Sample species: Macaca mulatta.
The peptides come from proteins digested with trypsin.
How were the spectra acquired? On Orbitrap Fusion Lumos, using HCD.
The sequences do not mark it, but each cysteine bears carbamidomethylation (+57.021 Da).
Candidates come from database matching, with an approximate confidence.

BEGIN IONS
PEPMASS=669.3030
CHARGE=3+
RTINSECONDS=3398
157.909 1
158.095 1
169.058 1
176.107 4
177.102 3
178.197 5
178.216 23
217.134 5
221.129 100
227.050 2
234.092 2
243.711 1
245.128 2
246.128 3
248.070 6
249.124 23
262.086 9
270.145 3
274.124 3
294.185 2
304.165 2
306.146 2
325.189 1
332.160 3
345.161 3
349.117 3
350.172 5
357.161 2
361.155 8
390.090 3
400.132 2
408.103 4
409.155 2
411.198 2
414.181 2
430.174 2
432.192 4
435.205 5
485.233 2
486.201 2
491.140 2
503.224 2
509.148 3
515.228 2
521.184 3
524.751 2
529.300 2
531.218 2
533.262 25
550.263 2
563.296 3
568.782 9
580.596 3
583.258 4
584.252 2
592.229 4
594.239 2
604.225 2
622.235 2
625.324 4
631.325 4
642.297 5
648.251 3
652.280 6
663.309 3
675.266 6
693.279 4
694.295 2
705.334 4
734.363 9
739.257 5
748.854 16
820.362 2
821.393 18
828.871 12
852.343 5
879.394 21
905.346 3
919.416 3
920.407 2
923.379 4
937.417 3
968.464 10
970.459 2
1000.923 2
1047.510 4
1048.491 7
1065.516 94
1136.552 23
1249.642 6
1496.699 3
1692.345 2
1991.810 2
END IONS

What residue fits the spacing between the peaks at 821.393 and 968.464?
A gap of 147.071 fits phenylalanine (F), residue mass 147.068.

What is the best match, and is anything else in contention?
TFTCSCLAPFSGNKCQK
Certainty: very high, 99%

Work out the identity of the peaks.
internal PF-CO (217.13), a(2) (221.13), internal TC-CO (234.09), internal PF (245.13), internal CL-CO (246.13), internal CS (248.07), b(2) (249.12), internal TC (262.09), internal CL (274.12), b(3)-H2O (332.16), internal CLA (345.16), internal TCS (349.12), b(3) (350.17), internal SCL (361.16), internal CSC-H2O (390.09), internal CSC (408.10), internal FTC (409.16), y(7)(2+) (411.20), internal SCLA (432.19), y(3) (435.21), internal PFSGN (503.22), internal TCSC (509.15), internal CSCL (521.18), y(9)-NH3(2+) (524.75), y(9)(2+) (533.26), y(4) (563.30), y(10)(2+) (568.78), y(11)(2+) (625.32), internal PFSGNK (631.33), y(12)(2+) (705.33), y(6) (734.36), b(6)-H2O (739.26), y(13)(2+) (748.85), y(14)-NH3(2+) (820.36), y(7) (821.39), y(14)(2+) (828.87), b(7)-H2O (852.34), y(15)(2+) (879.39), b(8)-H2O (923.38), y(8) (968.46), y(9)-H2O (1047.51), y(9)-NH3 (1048.49), y(9) (1065.52), y(10) (1136.55), y(11) (1249.64), y(13) (1496.70)